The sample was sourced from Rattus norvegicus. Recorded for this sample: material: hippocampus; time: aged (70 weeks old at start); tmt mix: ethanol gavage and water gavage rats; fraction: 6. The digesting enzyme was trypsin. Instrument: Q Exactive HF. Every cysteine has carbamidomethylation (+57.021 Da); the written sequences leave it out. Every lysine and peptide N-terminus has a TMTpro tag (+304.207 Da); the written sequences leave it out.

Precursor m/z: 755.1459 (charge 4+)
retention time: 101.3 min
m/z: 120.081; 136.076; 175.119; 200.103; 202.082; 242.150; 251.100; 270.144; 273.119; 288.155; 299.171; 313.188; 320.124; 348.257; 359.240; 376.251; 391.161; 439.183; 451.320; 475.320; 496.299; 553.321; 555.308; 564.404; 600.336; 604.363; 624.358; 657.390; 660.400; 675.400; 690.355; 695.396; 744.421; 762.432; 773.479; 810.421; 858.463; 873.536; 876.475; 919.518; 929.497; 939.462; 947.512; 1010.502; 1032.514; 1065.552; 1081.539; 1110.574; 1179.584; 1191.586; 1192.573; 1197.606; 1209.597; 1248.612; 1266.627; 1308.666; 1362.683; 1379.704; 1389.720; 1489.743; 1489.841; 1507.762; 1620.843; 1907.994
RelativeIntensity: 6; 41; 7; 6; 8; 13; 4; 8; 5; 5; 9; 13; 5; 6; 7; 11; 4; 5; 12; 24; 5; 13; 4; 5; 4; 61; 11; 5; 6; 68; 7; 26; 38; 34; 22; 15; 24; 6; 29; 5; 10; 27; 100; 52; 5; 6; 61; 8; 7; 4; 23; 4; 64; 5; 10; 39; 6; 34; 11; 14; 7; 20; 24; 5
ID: AVEASNAYSSILQAVQAAEDAAGHALR
Estimated probability: 0.99
Lower-ranked matches: none close
Formula: C123[13C]7H210N36[15N]2O44; Calculated mass: 3016.5539 Da; Mass error: +0.2 ppm; Matched intensity: 89%; Protein's organism: Rattus norvegicus
Matched peaks: 136.076 immonium Y; 175.119 y1+; 200.103 int QA; 202.082 int SN; 242.150 int LQ; 251.100 int YS; 270.144 int SSI-H2O; 273.119 int ASN; 288.155 int SSI; 299.171 int QAV; 313.188 int LQA; 348.257 a1+; 359.240 y3+; 376.251 b1+; 475.320 b2+; 496.299 y4+; 553.321 y5+; 604.363 b3+; 624.358 y6+; 657.390 b4-H2O+; 675.400 b4+; 690.355 y14++; 695.396 y7+; 744.421 b5-H2O+; 762.432 b5+; 810.421 y8+; 858.463 b6-H2O+; 876.475 b6+; 919.518 a7+; 929.497 b7-H2O+; 939.462 y9+; 947.512 b7+; 1010.502 y10+; 1081.539 y11+; 1110.574 b8+; 1191.586 y12-H2O+; 1192.573 y12-NH3+; 1197.606 b9+; 1209.597 y12+; 1266.627 b10-H2O+; 1308.666 y13+; 1362.683 y14-NH3+; 1379.704 y14+; 1489.743 y15-H2O+; 1507.762 y15+; 1620.843 y16+; 1907.994 y19+